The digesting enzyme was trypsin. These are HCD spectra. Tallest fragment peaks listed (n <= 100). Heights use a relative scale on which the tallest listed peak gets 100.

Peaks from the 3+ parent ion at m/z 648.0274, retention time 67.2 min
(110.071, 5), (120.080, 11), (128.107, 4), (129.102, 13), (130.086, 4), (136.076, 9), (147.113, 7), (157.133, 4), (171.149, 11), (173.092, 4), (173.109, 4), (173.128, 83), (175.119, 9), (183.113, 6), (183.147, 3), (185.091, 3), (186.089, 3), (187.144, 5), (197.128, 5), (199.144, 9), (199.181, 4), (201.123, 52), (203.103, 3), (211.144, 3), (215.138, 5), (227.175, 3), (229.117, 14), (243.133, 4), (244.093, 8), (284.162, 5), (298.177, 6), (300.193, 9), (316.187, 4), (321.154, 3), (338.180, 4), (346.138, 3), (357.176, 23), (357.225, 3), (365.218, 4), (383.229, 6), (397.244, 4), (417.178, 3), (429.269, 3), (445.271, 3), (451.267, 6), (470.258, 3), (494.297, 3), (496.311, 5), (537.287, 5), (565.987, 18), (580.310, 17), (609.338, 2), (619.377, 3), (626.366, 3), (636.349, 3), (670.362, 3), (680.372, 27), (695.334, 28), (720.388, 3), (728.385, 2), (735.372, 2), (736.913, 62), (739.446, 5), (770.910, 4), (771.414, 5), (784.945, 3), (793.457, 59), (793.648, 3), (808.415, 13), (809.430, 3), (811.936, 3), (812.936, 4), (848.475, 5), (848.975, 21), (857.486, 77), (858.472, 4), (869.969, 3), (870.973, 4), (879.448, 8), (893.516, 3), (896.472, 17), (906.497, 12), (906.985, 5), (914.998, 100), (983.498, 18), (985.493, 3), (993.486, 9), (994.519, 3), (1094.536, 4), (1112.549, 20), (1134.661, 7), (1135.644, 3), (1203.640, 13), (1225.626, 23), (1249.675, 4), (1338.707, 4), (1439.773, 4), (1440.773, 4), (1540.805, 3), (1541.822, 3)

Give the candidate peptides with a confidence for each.
1. IDQLIRPINALDELYR, probability 0.99

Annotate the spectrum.
175.119: y1 +R, 338.180: y2 +Y, 451.267: y3 +L, 580.310: y4 +E, 695.334: y5 +D, 808.415: y6 +L, 879.448: y7 +A, 993.486: y8 +N, 1203.640: y10 +PI, 680.372: y11²⁺ +R, 736.913: y12²⁺ +I, 793.457: y13²⁺ +L, 857.486: y14²⁺ +Q, 914.998: y15²⁺ +D, 229.117: b2 +ID, 357.176: b3 +Q, 470.258: b4 +L, 739.446: b6 +IR, 1134.661: b10, 321.154: y2-NH3, 784.945: y13-NH3²⁺, 848.475: y14-H2O²⁺, 848.975: y14-NH3²⁺, 906.497: y15-NH3²⁺, 201.123: a2, 183.147: int. PI-CO, 186.089: int. NA, 199.181: int. LI-CO, 211.144: int. PI, 215.138: int. EL-CO, 227.175: int. LI, 243.133: int. EL, 244.093: int. DQ, 136.076: imm Y

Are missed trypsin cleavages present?
The peptide contains none.